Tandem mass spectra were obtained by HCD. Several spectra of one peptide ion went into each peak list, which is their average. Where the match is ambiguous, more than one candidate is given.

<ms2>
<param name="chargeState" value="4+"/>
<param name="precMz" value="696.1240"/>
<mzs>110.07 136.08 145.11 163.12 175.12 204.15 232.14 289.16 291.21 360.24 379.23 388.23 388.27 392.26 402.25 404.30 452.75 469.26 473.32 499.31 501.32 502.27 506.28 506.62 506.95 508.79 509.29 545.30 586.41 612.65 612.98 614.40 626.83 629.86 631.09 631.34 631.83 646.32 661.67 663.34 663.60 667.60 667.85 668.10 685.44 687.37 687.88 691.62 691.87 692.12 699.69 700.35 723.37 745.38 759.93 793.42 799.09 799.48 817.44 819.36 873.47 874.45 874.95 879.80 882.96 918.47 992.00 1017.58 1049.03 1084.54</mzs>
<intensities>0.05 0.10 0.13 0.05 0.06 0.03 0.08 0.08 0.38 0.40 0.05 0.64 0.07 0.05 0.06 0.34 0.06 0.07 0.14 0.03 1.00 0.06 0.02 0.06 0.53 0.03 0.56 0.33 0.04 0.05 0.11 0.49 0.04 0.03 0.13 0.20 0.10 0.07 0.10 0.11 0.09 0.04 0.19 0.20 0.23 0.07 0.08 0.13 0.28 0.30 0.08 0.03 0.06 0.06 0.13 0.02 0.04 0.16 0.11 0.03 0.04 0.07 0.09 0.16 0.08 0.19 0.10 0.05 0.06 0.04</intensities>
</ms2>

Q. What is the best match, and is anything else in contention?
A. [iTRAQ4plex]-SGVIIANFSDDK[iTRAQ4plex]NDK[iTRAQ4plex]VNRDEL, 99%

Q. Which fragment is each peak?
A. cleaved tag at 145.11, a1 at 204.15, b1 at 232.14, b2 at 289.16, a3 at 360.24, b3 at 388.23, a4 at 473.32, b4 at 501.32, int DK[iTRAQ4plex]N at 502.27, y10+++ at 506.95, y7++ at 509.29, y11+++ at 545.30, a5 at 586.41, y13+++ at 612.65, y13+++ isotope at 612.98, b5 at 614.40, y5 at 646.32, y14+++ at 661.67, b6 at 685.44, precursor-H2O++++ at 691.62, precursor-NH3++++ at 691.87, precursor-NH3++++ isotope at 692.12, y15+++ at 699.69, y16+++ at 723.37, y6 at 745.38, y10++ at 759.93, b7 at 799.48, y11++ at 817.44, b14-NH3++ at 874.45, y12++ at 874.95, b14++ at 882.96, y13++ at 918.47, y14++ at 992.00, y7 at 1017.58, y15++ at 1049.03, y16++ at 1084.54

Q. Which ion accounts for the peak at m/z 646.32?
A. The signal at m/z 646.32 is annotated y5: the last 5 residues (NRDEL), charge 1+.

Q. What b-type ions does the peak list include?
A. b1, b2, b3, b4, b5, b6, b7 and b14.